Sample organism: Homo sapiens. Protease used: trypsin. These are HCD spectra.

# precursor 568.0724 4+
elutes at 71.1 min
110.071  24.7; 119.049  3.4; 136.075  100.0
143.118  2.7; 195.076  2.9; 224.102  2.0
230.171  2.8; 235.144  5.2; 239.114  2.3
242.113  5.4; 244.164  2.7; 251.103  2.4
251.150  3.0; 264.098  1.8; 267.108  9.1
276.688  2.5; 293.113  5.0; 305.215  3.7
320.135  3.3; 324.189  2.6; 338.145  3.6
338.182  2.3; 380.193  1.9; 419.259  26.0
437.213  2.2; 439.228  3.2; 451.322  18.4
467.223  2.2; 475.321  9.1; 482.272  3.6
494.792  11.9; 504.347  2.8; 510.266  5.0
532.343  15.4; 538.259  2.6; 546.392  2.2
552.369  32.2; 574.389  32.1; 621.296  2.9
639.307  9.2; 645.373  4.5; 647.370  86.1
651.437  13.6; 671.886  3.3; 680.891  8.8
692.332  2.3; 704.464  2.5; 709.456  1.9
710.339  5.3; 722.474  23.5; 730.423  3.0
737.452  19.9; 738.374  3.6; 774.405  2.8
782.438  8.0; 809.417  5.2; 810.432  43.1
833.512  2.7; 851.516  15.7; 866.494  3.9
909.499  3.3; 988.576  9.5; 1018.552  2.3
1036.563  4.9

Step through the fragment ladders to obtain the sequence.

From precursor m/z 568.0724 and charge 4+, the neutral mass comes to 2268.260 Da.

y series, C-terminal residue first, counted from water plus a proton (19.018):
y1 451.322: +432.304 = K(+304.21)
y2 552.369: +101.047 = T
y3 651.437: +99.068 = V
y4 722.474: +71.037 = A
y5 851.516: +129.042 = E
y6 988.576: +137.060 = H
From the final y ion to the full peptide (MH+): 1280.69 = a gap of unknown composition

b series, reading in from the N-terminus, initial value a proton (1.007):
b1 419.259: +418.252 = N with the terminal +304.21
b2 532.343: +113.084 = L/I
b3 647.370: +115.027 = D
b4 810.432: +163.062 = Y
b5 909.499: +99.067 = V

From b 909.499, y 988.576 and the neutral mass: 372.20 = a gap of unknown composition

Sequence with mass gaps: (tmtpro)-NLDYV{372.20}HEAVTK(tmtpro). Read L as L or I.

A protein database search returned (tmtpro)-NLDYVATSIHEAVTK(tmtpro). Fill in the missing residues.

ATSI weighs 372.201, for the gap of 372.20.
Peptide mass: 2268.261 Da (calculated).

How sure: 0.99
Labelled peaks: 136.075 imm. Y; 647.370 b3; 810.432 b4; 552.369 y2; 419.259 b1; 110.071 imm. H; 722.474 y4; 451.322 y1; 851.516 y5; 532.343 b2; 651.437 y3; 494.792 y6²⁺; 988.576 y6; 267.108 int(HE); 680.891 y10²⁺; 782.438 a4; 645.373 y9²⁺; 305.215 intact tag; 338.145 int(HEA); 320.135 int(HEA-H2O); 671.886 y10-H2O²⁺; 909.499 b5; 439.228 int(TSIH); 251.150 int(IH); 730.423 y11²⁺; 774.405 b11²⁺; 504.347 a2; 833.512 y5-H2O; 276.688 y2²⁺; 704.464 y4-H2O; 239.114 int(HE-CO); 338.182 int(SIH); 437.213 int(HEAV); 467.223 int(SIHE); 380.193 int(IHE)